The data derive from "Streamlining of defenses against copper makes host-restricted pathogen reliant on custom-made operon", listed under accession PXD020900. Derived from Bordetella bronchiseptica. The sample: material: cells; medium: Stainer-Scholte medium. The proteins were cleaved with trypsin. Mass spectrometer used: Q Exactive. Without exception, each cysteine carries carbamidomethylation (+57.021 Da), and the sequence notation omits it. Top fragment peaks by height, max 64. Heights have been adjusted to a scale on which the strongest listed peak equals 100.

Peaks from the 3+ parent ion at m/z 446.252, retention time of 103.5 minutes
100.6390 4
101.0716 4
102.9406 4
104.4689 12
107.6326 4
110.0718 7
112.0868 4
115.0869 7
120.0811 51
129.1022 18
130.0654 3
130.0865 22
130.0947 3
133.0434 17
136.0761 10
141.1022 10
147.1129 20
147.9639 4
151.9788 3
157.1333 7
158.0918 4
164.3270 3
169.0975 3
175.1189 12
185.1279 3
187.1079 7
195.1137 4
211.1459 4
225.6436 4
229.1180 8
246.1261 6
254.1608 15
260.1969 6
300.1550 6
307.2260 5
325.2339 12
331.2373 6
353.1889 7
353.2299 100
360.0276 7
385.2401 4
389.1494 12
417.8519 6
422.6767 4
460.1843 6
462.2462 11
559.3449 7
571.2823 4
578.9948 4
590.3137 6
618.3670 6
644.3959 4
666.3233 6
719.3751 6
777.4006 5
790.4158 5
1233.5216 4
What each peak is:
112.0868 → immonium R-NH3
129.1022 → y1-H2O
130.0865 → y1-NH3
133.0434 → immonium C(cam)
147.1129 → y1
225.6436 → b4^2
254.1608 → b2
260.1969 → y2
300.1550 → int. LDA
325.2339 → a3
331.2373 → y3
353.2299 → b3
389.1494 → int. CLD
460.1843 → int. ACLD
559.3449 → y5
618.3670 → b6
719.3751 → y6
790.4158 → y7
Candidate: RPVPPACLDALK
Confidence: 0.99
Mods: only the fixed ones | Formula: C59H101N17O16S | Calculated mass: 1335.7333 Da | Backbone bonds with an ion: 9 of 11 | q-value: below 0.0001 | From protein: D-lactate dehydrogenase (cytochrome) (BB1937, A0A0H3LM41) | Measured neutral mass: 1335.734 Da | Order taken from the database: R1-P2, L8-D9